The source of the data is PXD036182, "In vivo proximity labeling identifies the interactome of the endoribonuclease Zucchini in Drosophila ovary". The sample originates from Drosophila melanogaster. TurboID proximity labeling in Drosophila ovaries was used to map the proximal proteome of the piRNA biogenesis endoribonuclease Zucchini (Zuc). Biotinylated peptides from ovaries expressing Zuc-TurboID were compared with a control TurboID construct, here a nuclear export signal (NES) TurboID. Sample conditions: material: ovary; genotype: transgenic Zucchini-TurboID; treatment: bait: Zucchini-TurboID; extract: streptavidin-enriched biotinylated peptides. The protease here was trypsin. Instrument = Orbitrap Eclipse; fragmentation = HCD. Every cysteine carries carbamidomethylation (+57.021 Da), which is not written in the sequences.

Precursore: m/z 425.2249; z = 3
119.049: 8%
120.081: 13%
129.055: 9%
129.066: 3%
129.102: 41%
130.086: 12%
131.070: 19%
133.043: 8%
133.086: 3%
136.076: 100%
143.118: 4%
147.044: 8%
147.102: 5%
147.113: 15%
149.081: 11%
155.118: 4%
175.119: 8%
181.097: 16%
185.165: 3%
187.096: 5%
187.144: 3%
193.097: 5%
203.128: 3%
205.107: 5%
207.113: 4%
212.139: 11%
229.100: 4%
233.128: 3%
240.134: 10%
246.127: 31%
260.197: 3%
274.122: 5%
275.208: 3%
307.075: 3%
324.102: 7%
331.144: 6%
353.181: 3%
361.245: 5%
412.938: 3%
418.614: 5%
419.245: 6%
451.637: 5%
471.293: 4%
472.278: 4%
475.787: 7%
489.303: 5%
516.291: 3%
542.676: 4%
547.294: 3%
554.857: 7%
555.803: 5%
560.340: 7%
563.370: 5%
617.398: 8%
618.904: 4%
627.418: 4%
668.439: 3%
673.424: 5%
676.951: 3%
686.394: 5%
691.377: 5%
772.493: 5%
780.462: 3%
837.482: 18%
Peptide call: YCLGYKQTLK (very high, 99%)
Modified residues: only the fixed ones
Elemental formula: C58H92N14O16S
Calculated monoisotopic mass: 1272.6536 Da
Share of listed intensity explained: 48%
Ions assigned:
y1-H2O+	129.102
y1-NH3+	130.086
C(cam) immonium	133.043
Y immonium	136.076
y1+	147.113
y2+	260.197
b2+	324.102
internal CLG	331.144
y3+	361.245
y7++	419.245
y4-H2O+	471.293
y4-NH3+	472.278
y8++	475.787
y4+	489.303
y9-NH3++	547.294
y9++	555.803
y5+	617.398
y6+	780.462
y7+	837.482